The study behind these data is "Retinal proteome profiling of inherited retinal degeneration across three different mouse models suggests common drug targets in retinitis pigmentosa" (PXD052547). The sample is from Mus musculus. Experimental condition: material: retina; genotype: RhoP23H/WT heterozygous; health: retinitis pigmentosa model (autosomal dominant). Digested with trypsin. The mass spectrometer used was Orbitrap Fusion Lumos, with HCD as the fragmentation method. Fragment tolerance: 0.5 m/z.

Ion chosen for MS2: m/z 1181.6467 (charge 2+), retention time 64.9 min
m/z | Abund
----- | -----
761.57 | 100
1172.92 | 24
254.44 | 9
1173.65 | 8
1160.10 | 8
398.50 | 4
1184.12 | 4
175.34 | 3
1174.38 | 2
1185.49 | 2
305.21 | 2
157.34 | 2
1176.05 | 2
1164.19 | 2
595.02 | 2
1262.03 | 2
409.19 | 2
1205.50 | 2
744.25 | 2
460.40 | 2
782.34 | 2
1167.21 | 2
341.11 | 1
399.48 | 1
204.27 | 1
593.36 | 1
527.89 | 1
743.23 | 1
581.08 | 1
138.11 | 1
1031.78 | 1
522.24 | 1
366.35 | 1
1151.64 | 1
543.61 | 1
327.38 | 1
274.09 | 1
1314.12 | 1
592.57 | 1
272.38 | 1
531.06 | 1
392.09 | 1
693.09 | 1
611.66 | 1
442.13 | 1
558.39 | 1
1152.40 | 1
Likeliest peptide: RPGTLSPQPLLTPQDPAALSFR (90%)
Modified residues: none; Theoretical neutral mass: 2361.2805 Da; Mass error: -0.7 ppm; Intensity explained: 64%; Cleavages seen: 3 of 21; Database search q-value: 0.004; Source protein: Purkinje cell protein 2 (Pcp2, P12660); Position in protein: 87-108; Taxon: Mus musculus; Precursor neutral mass: 2361.279 Da
Fragment annotation:
y1 175.34
y7 761.57
b2 254.44
precursor-H2O^2 1172.92